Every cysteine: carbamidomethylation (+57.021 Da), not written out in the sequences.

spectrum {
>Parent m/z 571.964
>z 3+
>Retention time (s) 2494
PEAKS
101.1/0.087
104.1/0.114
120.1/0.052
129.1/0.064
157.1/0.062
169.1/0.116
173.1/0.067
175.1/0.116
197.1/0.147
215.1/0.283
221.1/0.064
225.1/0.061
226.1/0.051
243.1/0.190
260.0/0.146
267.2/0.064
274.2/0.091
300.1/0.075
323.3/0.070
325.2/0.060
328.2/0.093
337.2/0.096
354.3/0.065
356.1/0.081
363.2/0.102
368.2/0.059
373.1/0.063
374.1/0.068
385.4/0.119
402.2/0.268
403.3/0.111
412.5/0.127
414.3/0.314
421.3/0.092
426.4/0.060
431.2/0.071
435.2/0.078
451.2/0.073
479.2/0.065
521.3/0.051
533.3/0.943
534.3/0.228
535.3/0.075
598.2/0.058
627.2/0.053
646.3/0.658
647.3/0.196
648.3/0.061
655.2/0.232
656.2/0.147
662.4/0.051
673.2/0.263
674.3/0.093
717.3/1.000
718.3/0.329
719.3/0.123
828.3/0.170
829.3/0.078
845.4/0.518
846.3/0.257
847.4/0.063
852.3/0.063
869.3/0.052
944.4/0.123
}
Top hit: EIMQNGPVQAIMQVR
Chance of being right: 99%
PTMs: none
Elemental formula: C72H124N22O22S2
Calculated mass: 1712.8702 Da
Matched intensity: 67%
Source protein: Tubulointerstitial nephritis antigen (TINAG, Q9UJW2)
Species: Homo sapiens
What each peak is: {"Imm-M": 104.1, "y1-H2O": 157.1, "y1": 175.1, "a2": 215.1, "b2-H2O": 225.1, "b2": 243.1, "y4++": 267.2, "y2": 274.2, "b6++": 337.2, "b3-H2O": 356.1, "b3": 374.1, "y3": 402.2, "b8++": 435.2, "y9++": 521.3, "y4": 533.3, "y4 M+1": 534.3, "y5": 646.3, "y5 M+1": 647.3, "b6-H2O": 655.2, "b6": 673.2, "b6 M+1": 674.3, "y6": 717.3, "y6 M+1": 718.3, "y7": 845.4, "y7 M+1": 846.3, "b8-NH3": 852.3, "b8": 869.3, "y8": 944.4}

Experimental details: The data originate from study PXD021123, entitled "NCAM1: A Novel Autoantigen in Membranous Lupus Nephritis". Source organism: Homo sapiens. Conditions of this sample: material: frozen kidney biopsy tissue; extract: IgG co-immunoprecipitation (protein G beads). Proteins were subjected to digestion with trypsin. Tandem mass spectra were obtained on Orbitrap Fusion Lumos by means of HCD fragmentation. MS2 resolution: low (0.5 m/z tolerance).